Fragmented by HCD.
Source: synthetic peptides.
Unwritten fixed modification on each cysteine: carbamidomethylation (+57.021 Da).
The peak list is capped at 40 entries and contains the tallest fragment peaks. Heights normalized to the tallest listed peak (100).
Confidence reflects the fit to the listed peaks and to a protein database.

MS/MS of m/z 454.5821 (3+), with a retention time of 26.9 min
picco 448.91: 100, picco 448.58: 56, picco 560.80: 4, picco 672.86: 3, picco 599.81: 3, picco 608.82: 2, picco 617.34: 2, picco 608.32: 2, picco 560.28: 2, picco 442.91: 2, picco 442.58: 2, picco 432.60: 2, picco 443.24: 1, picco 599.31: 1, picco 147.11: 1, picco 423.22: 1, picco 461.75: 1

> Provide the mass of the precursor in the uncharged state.
Evaluating 3 × (m/z − 1.00728) gives 1360.724 Da.

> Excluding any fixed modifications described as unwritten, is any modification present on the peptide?
Negative.

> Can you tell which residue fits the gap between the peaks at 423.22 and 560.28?
The distance between the peaks is 137.06, which fits the residue mass of histidine (H), 137.06.

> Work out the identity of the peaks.
m/z 147.11: y1 +K
m/z 423.22: y3 +FE
m/z 560.28: y4 +H
m/z 560.80: y8(2+)
m/z 617.34: y9(2+) +L
m/z 608.32: b9(2+)
m/z 461.75: b7-NH3(2+)
m/z 599.31: b9-H2O(2+)
m/z 599.81: b9-NH3(2+)
m/z 448.58: parent-H2O(3+)
m/z 448.91: parent-NH3(3+)
m/z 608.82: b9(2+) 13C

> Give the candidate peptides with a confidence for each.
QLQRYLHFEK
Confidence: 0.99

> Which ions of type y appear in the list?
y1, y3, y4, y8 and y9.

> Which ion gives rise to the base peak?
m/z 448.91 is assigned as parent-NH3(3+), that is, the whole peptide after loss of ammonia.